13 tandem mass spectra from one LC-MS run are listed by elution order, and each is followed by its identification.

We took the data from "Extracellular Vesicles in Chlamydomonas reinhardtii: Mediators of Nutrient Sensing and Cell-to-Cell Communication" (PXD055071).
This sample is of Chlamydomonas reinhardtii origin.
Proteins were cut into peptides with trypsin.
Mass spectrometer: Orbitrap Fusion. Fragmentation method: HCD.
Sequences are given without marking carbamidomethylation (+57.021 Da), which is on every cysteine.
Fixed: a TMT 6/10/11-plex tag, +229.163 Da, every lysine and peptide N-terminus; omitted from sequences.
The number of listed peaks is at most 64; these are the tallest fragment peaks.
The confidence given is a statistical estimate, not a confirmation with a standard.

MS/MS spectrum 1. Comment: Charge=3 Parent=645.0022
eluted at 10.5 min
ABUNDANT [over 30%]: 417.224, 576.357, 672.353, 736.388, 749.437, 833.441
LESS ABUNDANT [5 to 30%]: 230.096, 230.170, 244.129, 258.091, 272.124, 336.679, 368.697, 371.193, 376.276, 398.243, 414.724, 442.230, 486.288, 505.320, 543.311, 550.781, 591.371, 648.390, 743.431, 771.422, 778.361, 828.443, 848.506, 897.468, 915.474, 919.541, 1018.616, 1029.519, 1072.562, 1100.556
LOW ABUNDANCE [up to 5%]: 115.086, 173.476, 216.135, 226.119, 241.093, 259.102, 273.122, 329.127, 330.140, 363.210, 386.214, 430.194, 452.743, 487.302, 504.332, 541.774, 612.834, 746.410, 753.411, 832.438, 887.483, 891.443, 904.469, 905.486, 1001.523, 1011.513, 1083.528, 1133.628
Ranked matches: {"AGQGEVGSNAPCAEK": 0.99}
Modified residues: only the fixed ones; Elemental formula: C74[13C]8H135N21[15N]2O28S; Cleavages seen: 12 of 14; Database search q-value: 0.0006; Taxon: Chlamydomonas reinhardtii; Order not shown by the fragments: A1-Q3
Peak labels:
* 376.276 = y1
* 505.320 = y2
* 576.357 = y3
* 736.388 = y4
* 368.697 = y4++
* 833.441 = y5
* 417.224 = y5++
* 452.743 = y6++
* 486.288 = b3
* 543.311 = b4
* 672.353 = b5
* 771.422 = b6
* 828.443 = b7
* 915.474 = b8
* 1029.519 = b9
* 1100.556 = b10
* 753.411 = b6-H2O
* 897.468 = b8-H2O
* 1011.513 = b9-H2O
* 1083.528 = b10-NH3
* 743.431 = a6
* 887.483 = a8
* 1001.523 = a9
* 1072.562 = a10
* 226.119 = internal VGS-H2O
* 230.096 = internal PC-CO
* 241.093 = internal GSN-H2O
* 244.129 = internal VGS
* 258.091 = internal PC
* 259.102 = internal GSN
* 273.122 = internal SNA
* 329.127 = internal APC
* 330.140 = internal GSNA
* 230.170 = intact tag

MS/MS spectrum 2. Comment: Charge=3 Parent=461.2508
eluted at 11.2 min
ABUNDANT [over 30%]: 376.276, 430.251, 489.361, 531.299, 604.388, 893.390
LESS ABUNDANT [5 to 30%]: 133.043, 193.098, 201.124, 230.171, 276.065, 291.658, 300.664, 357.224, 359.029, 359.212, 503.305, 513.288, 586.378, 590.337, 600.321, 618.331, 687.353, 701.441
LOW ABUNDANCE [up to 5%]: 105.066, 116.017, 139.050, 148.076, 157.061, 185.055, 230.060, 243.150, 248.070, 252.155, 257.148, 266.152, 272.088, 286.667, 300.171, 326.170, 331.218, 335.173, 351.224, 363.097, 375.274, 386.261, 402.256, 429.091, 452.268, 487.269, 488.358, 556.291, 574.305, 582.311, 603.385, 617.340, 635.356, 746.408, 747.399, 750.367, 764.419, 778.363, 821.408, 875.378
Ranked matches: {"EATSCDLK": 0.99}
Modified residues: only the fixed ones; Elemental formula: C52[13C]8H102N12[15N]2O20S; Cleavages seen: 7 of 7; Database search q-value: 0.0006; Taxon: Chlamydomonas reinhardtii; Order not shown by the fragments: none
Peak labels:
* 376.276 = y1
* 489.361 = y2
* 604.388 = y3
* 764.419 = y4
* 359.212 = b1
* 430.251 = b2
* 531.299 = b3
* 618.331 = b4
* 778.363 = b5
* 893.390 = b6
* 586.378 = y3-H2O
* 746.408 = y4-H2O
* 747.399 = y4-NH3
* 513.288 = b3-H2O
* 600.321 = b4-H2O
* 875.378 = b6-H2O
* 331.218 = a1
* 402.256 = a2
* 503.305 = a3
* 590.337 = a4
* 750.367 = a5
* 230.060 = internal SC-H2O
* 248.070 = internal SC
* 276.065 = internal CD
* 363.097 = internal SCD
* 133.043 = imm. C(cam)
* 230.171 = intact tag

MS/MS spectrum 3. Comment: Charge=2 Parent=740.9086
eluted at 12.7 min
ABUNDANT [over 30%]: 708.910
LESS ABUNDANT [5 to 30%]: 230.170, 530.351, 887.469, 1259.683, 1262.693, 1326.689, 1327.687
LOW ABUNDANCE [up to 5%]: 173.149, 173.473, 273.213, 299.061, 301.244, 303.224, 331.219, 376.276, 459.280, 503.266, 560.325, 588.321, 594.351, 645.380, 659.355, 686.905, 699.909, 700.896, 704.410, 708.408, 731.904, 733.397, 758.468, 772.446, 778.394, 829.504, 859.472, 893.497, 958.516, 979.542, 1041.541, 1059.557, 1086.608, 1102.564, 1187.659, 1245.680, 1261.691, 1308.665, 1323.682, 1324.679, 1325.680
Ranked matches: {"TQEALDAM[Oxidation]K": 0.99}
Modified residues: oxidation on M8; Elemental formula: C57[13C]8H111N13[15N]2O21S; Cleavages seen: 8 of 8; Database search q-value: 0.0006; Taxon: Chlamydomonas reinhardtii; Order not shown by the fragments: none
Peak labels:
* 376.276 = y1
* 594.351 = y3
* 893.497 = y6
* 331.219 = b1
* 459.280 = b2
* 588.321 = b3
* 659.355 = b4
* 772.446 = b5
* 887.469 = b6
* 958.516 = b7
* 530.351 = y3-CH4SO
* 645.380 = y4-CH4SO
* 758.468 = y5-CH4SO
* 829.504 = y6-CH4SO
* 503.266 = y7-NH3++
* 1086.608 = y8-CH4SO
* 1041.541 = b8-CH4SO
* 303.224 = a1
* 560.325 = a3
* 859.472 = a6
* 708.910 = prec-CH4SO++
* 731.904 = prec-H2O++
* 230.170 = intact tag

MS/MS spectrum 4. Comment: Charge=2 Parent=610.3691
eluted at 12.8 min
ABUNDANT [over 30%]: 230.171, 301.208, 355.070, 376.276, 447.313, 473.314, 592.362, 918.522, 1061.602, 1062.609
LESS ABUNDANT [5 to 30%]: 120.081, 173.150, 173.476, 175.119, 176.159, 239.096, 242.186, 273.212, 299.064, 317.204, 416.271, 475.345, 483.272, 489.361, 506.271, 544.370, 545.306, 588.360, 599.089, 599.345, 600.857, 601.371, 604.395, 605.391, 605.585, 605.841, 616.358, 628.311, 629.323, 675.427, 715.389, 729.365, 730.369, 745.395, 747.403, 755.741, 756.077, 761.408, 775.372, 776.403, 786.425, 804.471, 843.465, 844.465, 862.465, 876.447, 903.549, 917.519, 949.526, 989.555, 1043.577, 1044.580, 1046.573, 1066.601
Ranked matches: {"SVEAEVK": 0.99}
Modified residues: only the fixed ones; Elemental formula: C48[13C]8H96N10[15N]2O17; Cleavages seen: 6 of 6; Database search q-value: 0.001; Taxon: Chlamydomonas reinhardtii; Order not shown by the fragments: none
Peak labels:
* 376.276 = y1
* 475.345 = y2
* 604.395 = y3
* 675.427 = y4
* 804.471 = y5
* 903.549 = y6
* 317.204 = b1
* 416.271 = b2
* 545.306 = b3
* 616.358 = b4
* 745.395 = b5
* 844.465 = b6
* 588.360 = a4
* 601.371 = prec-H2O++
* 230.171 = intact tag

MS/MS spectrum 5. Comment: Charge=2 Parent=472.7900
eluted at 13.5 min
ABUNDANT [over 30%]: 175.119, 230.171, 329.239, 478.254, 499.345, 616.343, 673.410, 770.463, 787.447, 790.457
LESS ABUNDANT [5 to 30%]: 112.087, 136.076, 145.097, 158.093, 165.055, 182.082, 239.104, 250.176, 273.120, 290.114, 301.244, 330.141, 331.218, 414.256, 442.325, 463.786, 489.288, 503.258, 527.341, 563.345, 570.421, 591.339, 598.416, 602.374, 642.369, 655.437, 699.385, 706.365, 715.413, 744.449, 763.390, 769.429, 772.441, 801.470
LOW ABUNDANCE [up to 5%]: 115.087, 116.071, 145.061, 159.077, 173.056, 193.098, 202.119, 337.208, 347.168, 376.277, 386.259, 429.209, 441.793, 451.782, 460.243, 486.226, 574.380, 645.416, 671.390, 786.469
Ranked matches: {"VLGVGDR": 0.99}
Modified residues: only the fixed ones; Elemental formula: C38[13C]4H74N11[15N]O12; Cleavages seen: 6 of 6; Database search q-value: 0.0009; Taxon: Chlamydomonas reinhardtii; Order not shown by the fragments: none
Peak labels:
* 175.119 = y1
* 347.168 = y3
* 503.258 = y5
* 616.343 = y6
* 329.239 = b1
* 442.325 = b2
* 499.345 = b3
* 598.416 = b4
* 655.437 = b5
* 770.463 = b6
* 158.093 = y1-NH3
* 273.120 = y2-NH3
* 330.141 = y3-NH3
* 429.209 = y4-NH3
* 486.226 = y5-NH3
* 301.244 = a1
* 570.421 = a4
* 463.786 = prec-H2O++
* 112.087 = imm. R-NH3
* 230.171 = intact tag

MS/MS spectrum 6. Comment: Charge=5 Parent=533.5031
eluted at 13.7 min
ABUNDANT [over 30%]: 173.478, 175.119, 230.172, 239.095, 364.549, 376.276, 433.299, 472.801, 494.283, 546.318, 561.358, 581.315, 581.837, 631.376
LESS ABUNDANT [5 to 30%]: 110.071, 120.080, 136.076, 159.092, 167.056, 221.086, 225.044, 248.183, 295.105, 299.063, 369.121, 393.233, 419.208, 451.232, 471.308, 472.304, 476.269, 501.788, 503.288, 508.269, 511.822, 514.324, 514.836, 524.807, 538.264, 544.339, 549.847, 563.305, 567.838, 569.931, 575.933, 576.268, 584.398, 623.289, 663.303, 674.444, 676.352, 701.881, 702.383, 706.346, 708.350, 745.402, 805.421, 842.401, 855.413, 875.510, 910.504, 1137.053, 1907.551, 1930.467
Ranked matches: {"KSGVNM[Oxidation]AVPTGGSQSNIQGK": 0.90}
Modified residues: oxidation on M6; Elemental formula: C104[13C]12H198N29[15N]3O36S; Cleavages seen: 9 of 19; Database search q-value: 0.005; Taxon: Chlamydomonas reinhardtii; Order not shown by the fragments: K1-N5, P9-Q14, S15-N16
Peak labels:
* 376.276 = y1
* 433.299 = y2
* 561.358 = y3
* 674.444 = y4
* 875.510 = y6
* 701.881 = y12++
* 472.801 = b5++
* 546.318 = b6++
* 581.837 = b7++
* 631.376 = b8++
* 230.172 = intact tag
* 702.383 = y12++ isotope

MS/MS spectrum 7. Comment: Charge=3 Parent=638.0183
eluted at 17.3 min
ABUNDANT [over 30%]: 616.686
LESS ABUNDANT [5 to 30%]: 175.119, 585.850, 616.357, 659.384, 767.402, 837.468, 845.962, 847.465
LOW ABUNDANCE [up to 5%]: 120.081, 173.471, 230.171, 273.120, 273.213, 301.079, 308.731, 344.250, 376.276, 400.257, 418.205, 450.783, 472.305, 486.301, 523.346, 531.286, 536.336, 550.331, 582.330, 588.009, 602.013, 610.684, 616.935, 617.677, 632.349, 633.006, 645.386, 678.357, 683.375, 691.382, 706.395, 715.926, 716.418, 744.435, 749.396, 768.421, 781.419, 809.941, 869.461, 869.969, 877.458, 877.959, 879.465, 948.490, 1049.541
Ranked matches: {"M[Oxidation]KETAQAFLGADR": 0.90}
Modified residues: oxidation on M1; Elemental formula: C77[13C]8H140N20[15N]2O25S; Cleavages seen: 9 of 12; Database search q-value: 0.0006; Taxon: Chlamydomonas reinhardtii; Order not shown by the fragments: K2-E3, G10-D12
Peak labels:
* 175.119 = y1
* 418.205 = y4
* 531.286 = y5
* 678.357 = y6
* 749.396 = y7
* 877.458 = y8
* 948.490 = y9
* 1049.541 = y10
* 768.421 = y12++
* 582.330 = b6++
* 691.382 = b8++
* 869.461 = b12++
* 273.120 = y2-NH3
* 616.686 = prec-CH4SO+++
* 120.081 = imm. F
* 230.171 = intact tag
* 869.969 = b12++ isotope

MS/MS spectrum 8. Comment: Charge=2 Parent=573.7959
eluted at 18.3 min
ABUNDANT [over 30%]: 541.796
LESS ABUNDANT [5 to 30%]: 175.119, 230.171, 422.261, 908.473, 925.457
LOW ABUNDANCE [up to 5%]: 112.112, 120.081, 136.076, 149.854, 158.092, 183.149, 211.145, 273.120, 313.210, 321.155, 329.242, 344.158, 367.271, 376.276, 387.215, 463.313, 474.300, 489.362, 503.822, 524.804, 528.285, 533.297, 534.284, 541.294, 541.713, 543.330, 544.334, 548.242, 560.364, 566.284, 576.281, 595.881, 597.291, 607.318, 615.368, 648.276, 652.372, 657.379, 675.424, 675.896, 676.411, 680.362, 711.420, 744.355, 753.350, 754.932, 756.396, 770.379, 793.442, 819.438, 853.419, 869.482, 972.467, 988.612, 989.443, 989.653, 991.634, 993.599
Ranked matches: {"M[Oxidation]YGFLDR": 0.90}
Modified residues: oxidation on M1; Elemental formula: C49[13C]4H80N11[15N]O14S; Cleavages seen: 5 of 6; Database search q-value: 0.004; Taxon: Chlamydomonas reinhardtii; Order not shown by the fragments: L5-D6
Peak labels:
* 175.119 = y1
* 607.318 = y5
* 770.379 = y6
* 597.291 = b3
* 744.355 = b4
* 972.467 = b6
* 158.092 = y1-NH3
* 273.120 = y2-NH3
* 753.350 = y6-NH3
* 680.362 = b4-CH4SO
* 793.442 = b5-CH4SO
* 908.473 = b6-CH4SO
* 541.796 = prec-CH4SO++
* 120.081 = imm. F
* 136.076 = imm. Y
* 230.171 = intact tag

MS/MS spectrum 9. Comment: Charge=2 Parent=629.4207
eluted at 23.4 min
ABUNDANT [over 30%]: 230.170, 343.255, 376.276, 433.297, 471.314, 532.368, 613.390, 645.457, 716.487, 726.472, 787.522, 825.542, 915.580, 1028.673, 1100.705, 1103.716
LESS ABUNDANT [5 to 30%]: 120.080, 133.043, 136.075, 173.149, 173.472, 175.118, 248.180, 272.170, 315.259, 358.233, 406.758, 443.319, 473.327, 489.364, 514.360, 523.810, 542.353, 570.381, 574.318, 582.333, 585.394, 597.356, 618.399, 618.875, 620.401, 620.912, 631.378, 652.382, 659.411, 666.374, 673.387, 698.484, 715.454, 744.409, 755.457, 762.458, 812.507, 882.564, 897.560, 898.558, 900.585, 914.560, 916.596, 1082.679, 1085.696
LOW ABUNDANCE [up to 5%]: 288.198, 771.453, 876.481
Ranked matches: {"LQAALVGK": 0.99}
Modified residues: only the fixed ones; Elemental formula: C52[13C]8H106N12[15N]2O14; Cleavages seen: 7 of 7; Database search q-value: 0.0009; Taxon: Chlamydomonas reinhardtii; Order not shown by the fragments: none
Peak labels:
* 376.276 = y1
* 433.297 = y2
* 532.368 = y3
* 645.457 = y4
* 716.487 = y5
* 787.522 = y6
* 915.580 = y7
* 343.255 = b1
* 471.314 = b2
* 542.353 = b3
* 613.390 = b4
* 726.472 = b5
* 825.542 = b6
* 882.564 = b7
* 898.558 = y7-NH3
* 315.259 = a1
* 443.319 = a2
* 514.360 = a3
* 585.394 = a4
* 620.912 = prec-NH3++
* 230.170 = intact tag

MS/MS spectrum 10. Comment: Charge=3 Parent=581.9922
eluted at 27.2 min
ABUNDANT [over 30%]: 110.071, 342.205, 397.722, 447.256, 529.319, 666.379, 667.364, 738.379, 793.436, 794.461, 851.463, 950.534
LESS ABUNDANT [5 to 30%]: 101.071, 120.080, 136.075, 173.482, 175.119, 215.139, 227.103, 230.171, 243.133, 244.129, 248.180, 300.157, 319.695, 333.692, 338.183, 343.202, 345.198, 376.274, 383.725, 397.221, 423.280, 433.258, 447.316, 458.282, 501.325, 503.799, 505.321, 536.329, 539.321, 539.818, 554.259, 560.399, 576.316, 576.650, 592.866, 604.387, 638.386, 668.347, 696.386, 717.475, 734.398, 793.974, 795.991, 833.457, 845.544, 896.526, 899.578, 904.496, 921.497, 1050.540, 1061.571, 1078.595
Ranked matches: {"DLAHQVIALSEYR": 0.99}
Modified residues: only the fixed ones; Elemental formula: C75[13C]4H127N20[15N]O23; Cleavages seen: 11 of 12; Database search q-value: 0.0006; Taxon: Chlamydomonas reinhardtii; Order not shown by the fragments: S10-E11
Peak labels:
* 175.119 = y1
* 338.183 = y2
* 554.259 = y4
* 738.379 = y6
* 851.463 = y7
* 950.534 = y8
* 1078.595 = y9
* 345.198 = b1
* 458.282 = b2
* 529.319 = b3
* 666.379 = b4
* 333.692 = b4++
* 397.722 = b5++
* 447.256 = b6++
* 503.799 = b7++
* 539.321 = b8++
* 833.457 = y7-H2O
* 1061.571 = y9-NH3
* 501.325 = a3
* 638.386 = a4
* 576.316 = prec-NH3+++
* 101.071 = imm. Q
* 110.071 = imm. H
* 136.075 = imm. Y
* 230.171 = intact tag
* 539.818 = b8++ isotope
* 576.650 = prec-NH3+++ isotope

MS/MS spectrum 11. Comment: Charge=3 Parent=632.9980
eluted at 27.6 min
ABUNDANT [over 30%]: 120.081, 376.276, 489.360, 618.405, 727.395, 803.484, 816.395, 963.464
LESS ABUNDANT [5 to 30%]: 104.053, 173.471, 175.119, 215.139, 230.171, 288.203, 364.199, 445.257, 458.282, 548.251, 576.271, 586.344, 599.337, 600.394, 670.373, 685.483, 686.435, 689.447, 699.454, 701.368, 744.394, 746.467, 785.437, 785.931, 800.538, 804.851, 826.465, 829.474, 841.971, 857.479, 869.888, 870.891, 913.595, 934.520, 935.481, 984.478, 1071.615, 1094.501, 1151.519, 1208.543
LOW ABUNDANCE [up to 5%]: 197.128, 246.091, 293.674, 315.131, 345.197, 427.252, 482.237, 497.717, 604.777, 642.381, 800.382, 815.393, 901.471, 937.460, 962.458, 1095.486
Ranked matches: {"DLQDDFMGGAEIK": 0.99}
Modified residues: only the fixed ones; Elemental formula: C77[13C]8H135N17[15N]2O27S; Cleavages seen: 12 of 12; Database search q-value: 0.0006; Taxon: Chlamydomonas reinhardtii; Order not shown by the fragments: none
Peak labels:
* 376.276 = y1
* 489.360 = y2
* 618.405 = y3
* 689.447 = y4
* 746.467 = y5
* 803.484 = y6
* 934.520 = y7
* 345.197 = b1
* 458.282 = b2
* 586.344 = b3
* 701.368 = b4
* 816.395 = b5
* 963.464 = b6
* 1094.501 = b7
* 1151.519 = b8
* 1208.543 = b9
* 600.394 = y3-H2O
* 246.091 = internal MGG
* 315.131 = internal GGAE
* 104.053 = imm. M
* 120.081 = imm. F
* 230.171 = intact tag

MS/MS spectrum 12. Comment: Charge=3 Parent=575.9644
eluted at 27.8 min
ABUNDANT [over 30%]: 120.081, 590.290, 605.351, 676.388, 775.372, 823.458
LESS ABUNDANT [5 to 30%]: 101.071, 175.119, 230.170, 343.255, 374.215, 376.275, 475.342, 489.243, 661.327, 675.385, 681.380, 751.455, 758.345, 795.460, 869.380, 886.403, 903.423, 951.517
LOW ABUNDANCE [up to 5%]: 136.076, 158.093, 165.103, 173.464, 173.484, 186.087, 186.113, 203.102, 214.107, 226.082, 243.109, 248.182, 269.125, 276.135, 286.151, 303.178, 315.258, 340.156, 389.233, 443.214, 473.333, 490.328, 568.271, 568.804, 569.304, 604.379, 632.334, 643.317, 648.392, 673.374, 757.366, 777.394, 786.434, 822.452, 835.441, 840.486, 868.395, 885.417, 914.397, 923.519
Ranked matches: {"IFDAFQNATDAQR": 0.99}
Modified residues: only the fixed ones; Elemental formula: C73[13C]4H117N20[15N]O24; Cleavages seen: 12 of 12; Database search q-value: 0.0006; Taxon: Chlamydomonas reinhardtii; Order not shown by the fragments: none
Peak labels:
* 175.119 = y1
* 303.178 = y2
* 374.215 = y3
* 489.243 = y4
* 590.290 = y5
* 661.327 = y6
* 775.372 = y7
* 903.423 = y8
* 343.255 = b1
* 490.328 = b2
* 605.351 = b3
* 676.388 = b4
* 823.458 = b5
* 951.517 = b6
* 158.093 = y1-NH3
* 286.151 = y2-NH3
* 643.317 = y6-H2O
* 757.366 = y7-H2O
* 758.345 = y7-NH3
* 885.417 = y8-H2O
* 886.403 = y8-NH3
* 443.214 = y8-H2O++
* 315.258 = a1
* 648.392 = a4
* 795.460 = a5
* 923.519 = a6
* 186.087 = internal NA
* 243.109 = internal QN
* 276.135 = internal FQ
* 101.071 = imm. Q
* 120.081 = imm. F
* 230.170 = intact tag

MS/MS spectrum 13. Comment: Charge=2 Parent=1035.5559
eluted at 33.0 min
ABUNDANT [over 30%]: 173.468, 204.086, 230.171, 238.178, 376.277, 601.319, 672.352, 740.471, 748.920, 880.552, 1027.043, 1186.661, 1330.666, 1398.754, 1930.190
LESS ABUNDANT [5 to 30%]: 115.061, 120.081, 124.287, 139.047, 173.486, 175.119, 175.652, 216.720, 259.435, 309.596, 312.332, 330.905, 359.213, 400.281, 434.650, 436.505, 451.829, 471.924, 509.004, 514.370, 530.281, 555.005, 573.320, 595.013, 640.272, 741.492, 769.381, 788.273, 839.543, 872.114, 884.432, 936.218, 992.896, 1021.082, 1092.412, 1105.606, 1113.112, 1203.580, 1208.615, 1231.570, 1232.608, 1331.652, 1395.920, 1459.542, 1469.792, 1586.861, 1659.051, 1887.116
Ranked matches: {"ENGAAPDEAFVPEILIR": 0.99}
Modified residues: only the fixed ones; Elemental formula: C90[13C]4H149N22[15N]O29; Cleavages seen: 9 of 16; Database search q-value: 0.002; Taxon: Chlamydomonas reinhardtii; Order not shown by the fragments: N2-G3, P6-D7, E8-F10, P12-E13
Peak labels:
* 175.119 = y1
* 514.370 = y4
* 740.471 = y6
* 839.543 = y7
* 1186.661 = y10
* 1398.754 = y12
* 1469.792 = y13
* 359.213 = b1
* 530.281 = b3
* 601.319 = b4
* 672.352 = b5
* 884.432 = b7
* 1231.570 = b10
* 1330.666 = b11
* 573.320 = a4
* 1203.580 = a10
* 1027.043 = prec-NH3++
* 120.081 = imm. F
* 230.171 = intact tag